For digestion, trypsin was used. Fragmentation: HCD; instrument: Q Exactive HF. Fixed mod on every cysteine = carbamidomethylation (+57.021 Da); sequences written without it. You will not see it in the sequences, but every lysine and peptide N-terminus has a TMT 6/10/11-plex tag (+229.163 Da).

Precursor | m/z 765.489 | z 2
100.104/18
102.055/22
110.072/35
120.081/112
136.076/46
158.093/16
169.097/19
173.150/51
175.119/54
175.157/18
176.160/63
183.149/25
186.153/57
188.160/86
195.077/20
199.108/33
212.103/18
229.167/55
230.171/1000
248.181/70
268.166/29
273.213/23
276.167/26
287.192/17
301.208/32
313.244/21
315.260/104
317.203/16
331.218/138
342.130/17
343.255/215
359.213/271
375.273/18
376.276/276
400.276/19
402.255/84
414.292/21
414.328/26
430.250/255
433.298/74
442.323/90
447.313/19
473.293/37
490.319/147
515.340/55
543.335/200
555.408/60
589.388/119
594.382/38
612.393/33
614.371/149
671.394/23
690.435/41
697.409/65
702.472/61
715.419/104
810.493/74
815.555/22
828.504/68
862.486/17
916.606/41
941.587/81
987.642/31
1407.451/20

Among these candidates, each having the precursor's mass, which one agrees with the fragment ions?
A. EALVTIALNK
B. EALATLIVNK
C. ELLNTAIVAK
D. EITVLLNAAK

EALATLIVNK, labeled B.

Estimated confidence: 0.99
Ion assignments: y1 = 376.276, y2 = 490.319, y3 = 589.388, y4 = 702.472, y5 = 815.555, y6 = 916.606, y7 = 987.642, b1 = 359.213, b2 = 430.250, b3 = 543.335, b4 = 614.371, b5 = 715.419, b6 = 828.504, b7 = 941.587, y2-NH3 = 473.293, b5-H2O = 697.409, b6-H2O = 810.493, a1 = 331.218, a2 = 402.255, a3 = 515.340, Imm-E = 102.055, cleaved tag = 230.171